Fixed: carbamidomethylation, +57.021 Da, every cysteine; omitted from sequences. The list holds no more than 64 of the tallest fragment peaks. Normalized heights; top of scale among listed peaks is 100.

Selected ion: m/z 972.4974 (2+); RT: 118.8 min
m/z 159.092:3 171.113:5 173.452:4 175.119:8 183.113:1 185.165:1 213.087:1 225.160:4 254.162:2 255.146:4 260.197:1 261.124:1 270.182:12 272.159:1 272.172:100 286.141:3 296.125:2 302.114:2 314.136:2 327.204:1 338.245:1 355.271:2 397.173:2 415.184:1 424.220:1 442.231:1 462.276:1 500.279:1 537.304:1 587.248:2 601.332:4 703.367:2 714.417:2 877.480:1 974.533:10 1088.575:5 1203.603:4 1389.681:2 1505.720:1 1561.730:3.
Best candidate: LGVLGDWDNPYLTLDPR
Match confidence: 0.99
Formula: C89H134N22O27
Calculated mass: 1942.9789 Da
Precursor mass error: +0.7 ppm
Backbone bonds with an ion: 13 of 16
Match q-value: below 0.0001
Source protein: Isoleucine--tRNA ligase (ileS, Q8RH47)
Measured neutral mass: 1942.980 Da
Order not shown by the fragments: L1-G2, G5-D6, L14-D15
Fragment assignments: y1 +R = 175.119, y2 +P = 272.172, y4 +LD = 500.279, y5 +T = 601.332, y6 +L = 714.417, y7 +Y = 877.480, y8 +P = 974.533, y9 +N = 1088.575, y10 +D = 1203.603, y11 +W = 1389.681, y13 +GD = 1561.730, b2 +LG = 171.113, b3 +V = 270.182, y2-H2O = 254.162, y2-NH3 = 255.146, b6-H2O = 537.304, int(DP) = 213.087, int(PY) = 261.124, int(LGD) = 286.141, int(DW) = 302.114, int(GVLG) = 327.204, int(PYLTLD) = 703.367, imm W = 159.092

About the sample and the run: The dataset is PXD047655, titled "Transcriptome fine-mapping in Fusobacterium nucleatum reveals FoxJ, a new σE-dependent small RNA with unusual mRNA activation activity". The material is from Fusobacterium nucleatum subsp. nucleatum ATCC 23726. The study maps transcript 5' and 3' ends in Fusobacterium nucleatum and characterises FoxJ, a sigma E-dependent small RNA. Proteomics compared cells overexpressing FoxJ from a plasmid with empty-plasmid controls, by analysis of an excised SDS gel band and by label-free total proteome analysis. Conditions of this sample: strain: ATCC 23726; material: cells; genome: NZ_CP028109.1. Proteins were subjected to digestion with trypsin. Instrument = Orbitrap Fusion; fragmentation = HCD.